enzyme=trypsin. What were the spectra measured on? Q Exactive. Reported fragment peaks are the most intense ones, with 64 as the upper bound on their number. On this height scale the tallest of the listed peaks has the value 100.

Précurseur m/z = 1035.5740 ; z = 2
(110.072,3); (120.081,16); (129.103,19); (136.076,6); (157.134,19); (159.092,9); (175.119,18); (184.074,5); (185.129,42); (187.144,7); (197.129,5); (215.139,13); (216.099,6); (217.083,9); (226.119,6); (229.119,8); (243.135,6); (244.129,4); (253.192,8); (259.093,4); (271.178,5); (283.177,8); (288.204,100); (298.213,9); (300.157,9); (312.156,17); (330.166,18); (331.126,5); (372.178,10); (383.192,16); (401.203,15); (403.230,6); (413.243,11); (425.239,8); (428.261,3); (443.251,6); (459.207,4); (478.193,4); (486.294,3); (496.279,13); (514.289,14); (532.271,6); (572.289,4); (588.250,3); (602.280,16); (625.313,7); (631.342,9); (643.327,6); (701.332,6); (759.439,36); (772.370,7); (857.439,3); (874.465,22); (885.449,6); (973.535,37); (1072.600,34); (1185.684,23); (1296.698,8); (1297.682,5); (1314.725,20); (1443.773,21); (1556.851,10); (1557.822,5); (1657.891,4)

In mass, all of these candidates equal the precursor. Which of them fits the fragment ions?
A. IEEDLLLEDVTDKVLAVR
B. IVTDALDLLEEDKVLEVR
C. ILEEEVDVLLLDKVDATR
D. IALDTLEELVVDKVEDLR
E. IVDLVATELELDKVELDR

IALDTLEELVVDKVEDLR, choice D.

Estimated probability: 0.99
Explained peaks: y2 288.204 | b2 185.129 | y8 973.535 | y6 759.439 | y9 1072.600 | y10 1185.684 | y7 874.465 | y12 1443.773 | y11 1314.725 | a2 157.134 | internal LDT 330.166 | y1 175.119 | internal LDT-H2O 312.156 | internal ALDT 401.203 | b5 514.289 | internal TL 215.139 | b5-H2O 496.279 | b4 413.243 | y13 1556.851 | internal LEE 372.178 | b3 298.213 | internal DT 217.083 | internal ALD 300.157 | y5 631.342 | internal LD 229.119 | internal TL-CO 187.144 | y3 403.230 | b8 885.449 | internal LE 243.135 | y4 532.271 | internal LDTL 443.251 | y2-NH3 271.178 | internal TL-H2O 197.129 | internal DTLE 459.207 | y14 1657.891 | internal EE 259.093 | internal DK 244.129 | y7-NH3 857.439 | a5 486.294